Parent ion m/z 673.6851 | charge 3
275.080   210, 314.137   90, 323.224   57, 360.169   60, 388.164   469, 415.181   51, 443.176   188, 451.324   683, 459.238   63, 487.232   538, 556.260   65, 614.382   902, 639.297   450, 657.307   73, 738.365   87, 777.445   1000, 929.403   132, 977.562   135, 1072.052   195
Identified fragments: b(2)+ = 275.080 | internal PTD = 314.137 | a(3)+ = 360.169 | b(3)+ = 388.164 | internal PTDE = 443.176 | y(1)+ = 451.324 | a(4)+ = 459.238 | b(4)+ = 487.232 | internal PTDEI = 556.260 | y(2)+ = 614.382 | internal PTDEIT = 657.307 | y(3)+ = 777.445 | b(8)+ = 929.403 | y(5)+ = 977.562
Rank 1: C(cam)NLVPTDEITVYYK(tmtpro) 0.99
PTMs: carbamidomethylation on C1 and a TMTpro tag on K14; Error: -1.0 ppm; Matched intensity: 85%; Backbone bonds with an ion: 8 of 13; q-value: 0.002; Neutral mass: 2018.033 Da; Residues the ladder does not order: C1-N2, P5-E8, T10-V11

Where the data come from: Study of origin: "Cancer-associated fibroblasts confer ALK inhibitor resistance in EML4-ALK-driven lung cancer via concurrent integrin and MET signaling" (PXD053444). organism=Homo sapiens. Sample details: run type: fraction series; extract: whole proteome (no phospho-enrichment); tmt channels: vehicle (DMSO) or ALK inhibitor (AL1), monoculture or coculture with fibroblasts, 4 replicates each; fraction: 09. Protein digestion was performed with trypsin. Spectra were acquired on Q Exactive.